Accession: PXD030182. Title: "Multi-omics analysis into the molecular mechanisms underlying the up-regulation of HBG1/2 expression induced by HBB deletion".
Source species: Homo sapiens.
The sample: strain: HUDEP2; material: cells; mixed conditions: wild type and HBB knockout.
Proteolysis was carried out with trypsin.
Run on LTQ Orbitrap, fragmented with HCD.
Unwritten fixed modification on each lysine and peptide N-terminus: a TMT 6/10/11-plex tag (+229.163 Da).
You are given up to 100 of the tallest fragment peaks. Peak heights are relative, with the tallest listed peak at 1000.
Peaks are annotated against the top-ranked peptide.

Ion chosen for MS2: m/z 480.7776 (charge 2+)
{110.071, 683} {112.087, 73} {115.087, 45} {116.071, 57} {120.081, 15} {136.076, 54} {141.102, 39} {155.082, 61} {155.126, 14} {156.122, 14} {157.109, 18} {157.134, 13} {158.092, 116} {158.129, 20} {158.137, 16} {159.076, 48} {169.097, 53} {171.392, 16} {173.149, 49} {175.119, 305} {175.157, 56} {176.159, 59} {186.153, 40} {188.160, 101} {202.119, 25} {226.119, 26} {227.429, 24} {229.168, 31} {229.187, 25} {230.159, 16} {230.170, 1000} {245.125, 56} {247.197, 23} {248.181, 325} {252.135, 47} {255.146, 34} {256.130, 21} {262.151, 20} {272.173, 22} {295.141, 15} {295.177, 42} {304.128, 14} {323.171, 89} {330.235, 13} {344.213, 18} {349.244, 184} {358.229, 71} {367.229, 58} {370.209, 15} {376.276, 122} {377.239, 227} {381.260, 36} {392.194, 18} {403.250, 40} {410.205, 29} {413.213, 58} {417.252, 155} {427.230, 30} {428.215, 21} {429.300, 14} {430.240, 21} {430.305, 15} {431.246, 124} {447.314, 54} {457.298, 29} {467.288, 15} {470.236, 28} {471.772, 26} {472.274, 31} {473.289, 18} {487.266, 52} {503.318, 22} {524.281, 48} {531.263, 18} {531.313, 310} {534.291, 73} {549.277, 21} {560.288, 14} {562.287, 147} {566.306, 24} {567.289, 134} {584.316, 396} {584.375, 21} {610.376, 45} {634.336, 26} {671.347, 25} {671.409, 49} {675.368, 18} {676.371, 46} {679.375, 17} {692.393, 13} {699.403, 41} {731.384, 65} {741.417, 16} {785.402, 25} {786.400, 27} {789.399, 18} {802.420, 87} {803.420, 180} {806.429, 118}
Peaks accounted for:
y1 +R 175.12
y2 +S 262.15
y4 +PA 430.24
y5 +G 487.27
y6 +P 584.32
b1 +F 377.24
b3 +PG 531.31
b5 +PA 699.40
y1-H2O 157.11
y1-NH3 158.09
y2-NH3 245.13
y4-NH3 413.21
y5-NH3 470.24
y6-H2O 566.31
y6-NH3 567.29
a1 349.24
a3 503.32
a5 671.41
precursor-H2O++ 471.77
int. GPA 226.12
int. PGP 252.14
int. PAS 256.13
int. PGPA 323.17
int. PGPAS 410.21
imm(R-NH3) 112.09
imm(F) 120.08
intact tag 230.17
Proposed peptides: {"FPGPASR": "95%"}
Mods: only the fixed ones; Molecular formula: C41[13C]4H70N11[15N]O11; Share of listed intensity explained: 46%; Backbone bonds with an ion: 5 of 6; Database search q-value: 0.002; Protein: Histone-lysine N-methyltransferase SETD1A (SETD1A, O15047); Position in protein: 1191-1197; Measured neutral mass: 959.541 Da; Order not fixed by the main ion series: P4-A5